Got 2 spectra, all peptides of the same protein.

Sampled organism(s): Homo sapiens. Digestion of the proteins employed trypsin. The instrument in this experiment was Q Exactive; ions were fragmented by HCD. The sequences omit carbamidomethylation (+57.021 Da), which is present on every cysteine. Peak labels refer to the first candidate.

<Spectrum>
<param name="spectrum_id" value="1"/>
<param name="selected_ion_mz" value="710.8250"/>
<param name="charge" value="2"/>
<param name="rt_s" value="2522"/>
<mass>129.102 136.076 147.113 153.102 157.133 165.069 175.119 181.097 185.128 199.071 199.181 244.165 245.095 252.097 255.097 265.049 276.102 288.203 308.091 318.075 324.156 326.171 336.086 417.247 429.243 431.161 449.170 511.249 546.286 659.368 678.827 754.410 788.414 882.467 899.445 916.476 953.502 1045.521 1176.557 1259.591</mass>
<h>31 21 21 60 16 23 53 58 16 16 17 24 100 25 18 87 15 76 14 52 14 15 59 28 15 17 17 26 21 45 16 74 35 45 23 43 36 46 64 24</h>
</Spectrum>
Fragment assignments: 175.12 -> y1 | 181.10 -> b2-CH4SO | 245.10 -> b2 | 288.20 -> y2 | 417.25 -> y3 | 546.29 -> y4 | 659.37 -> y5 | 678.83 -> p-CH4SO++ | 788.41 -> y6 | 899.45 -> y7-NH3 | 916.48 -> y7 | 1045.52 -> y8 | 1176.56 -> y9 | 1259.59 -> y10-CH4SO
Top hit: PM[Oxidation]MEQEIEEIR
Estimated probability: 0.99
Competing matches: none

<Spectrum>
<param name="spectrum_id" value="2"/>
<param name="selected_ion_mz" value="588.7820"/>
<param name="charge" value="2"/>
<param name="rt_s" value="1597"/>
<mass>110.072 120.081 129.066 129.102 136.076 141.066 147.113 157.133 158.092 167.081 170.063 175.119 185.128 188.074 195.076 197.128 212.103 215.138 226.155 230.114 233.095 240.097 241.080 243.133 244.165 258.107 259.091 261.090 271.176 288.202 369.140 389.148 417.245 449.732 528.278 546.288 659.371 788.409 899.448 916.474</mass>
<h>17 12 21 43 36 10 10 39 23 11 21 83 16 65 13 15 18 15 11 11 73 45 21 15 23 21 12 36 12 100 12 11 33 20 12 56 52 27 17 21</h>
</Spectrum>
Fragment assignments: 158.09 -> y1-NH3 | 175.12 -> y1 | 215.14 -> internal EI-CO | 230.11 -> internal EQ-CO | 233.10 -> a2 | 240.10 -> internal EQ-H2O | 241.08 -> internal EE-H2O | 243.13 -> internal EI | 258.11 -> internal EQ | 259.09 -> internal EE | 261.09 -> b2 | 271.18 -> y2-NH3 | 288.20 -> y2 | 389.15 -> b3 | 417.25 -> y3 | 449.73 -> y7-H2O++ | 528.28 -> y4-H2O | 546.29 -> y4 | 659.37 -> y5 | 788.41 -> y6 | 899.45 -> y7-NH3 | 916.47 -> y7
Top hit: MEQEIEEIR
Estimated probability: 0.99
Competing matches: none

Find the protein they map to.
Serine/threonine-protein kinase 4 (STK4, Q13043).

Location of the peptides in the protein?
PMMEQEIEEIR (453-463), MEQEIEEIR (455-463).

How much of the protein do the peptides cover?
Coverage by residue: 11 of 487 (2%).